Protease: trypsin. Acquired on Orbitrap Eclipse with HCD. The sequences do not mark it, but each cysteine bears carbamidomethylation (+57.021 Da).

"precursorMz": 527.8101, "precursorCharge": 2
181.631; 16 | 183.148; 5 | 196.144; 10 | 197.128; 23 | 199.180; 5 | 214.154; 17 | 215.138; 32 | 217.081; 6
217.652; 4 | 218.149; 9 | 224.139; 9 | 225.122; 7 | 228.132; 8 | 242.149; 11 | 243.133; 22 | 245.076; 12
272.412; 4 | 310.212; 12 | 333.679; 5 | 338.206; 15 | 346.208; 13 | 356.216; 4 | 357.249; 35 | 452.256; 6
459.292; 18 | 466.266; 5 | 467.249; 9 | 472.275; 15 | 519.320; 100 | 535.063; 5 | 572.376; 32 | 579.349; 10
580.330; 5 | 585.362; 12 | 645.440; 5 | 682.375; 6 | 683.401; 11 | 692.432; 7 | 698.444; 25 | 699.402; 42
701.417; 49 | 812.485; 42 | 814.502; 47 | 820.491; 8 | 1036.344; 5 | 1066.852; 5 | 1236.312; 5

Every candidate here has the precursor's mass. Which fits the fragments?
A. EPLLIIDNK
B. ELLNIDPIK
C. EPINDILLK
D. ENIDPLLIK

Chosen: B (ELLNIDPIK).

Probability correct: 0.99
Annotated peaks: 215.138: a2 | 225.122: b2-H2O | 243.133: b2 | 338.206: b3-H2O | 356.216: b3 | 357.249: y3 | 472.275: y4 | 585.362: y5 | 682.375: y6-NH3 | 699.402: y6 | 812.485: y7
Probable co-eluting peptide: QLIELLQAK [z=2] - 218.149: y2 | 242.149: b2 | 346.208: y3 | 459.292: y4 | 572.376: y5 | 701.417: y6 | 814.502: y7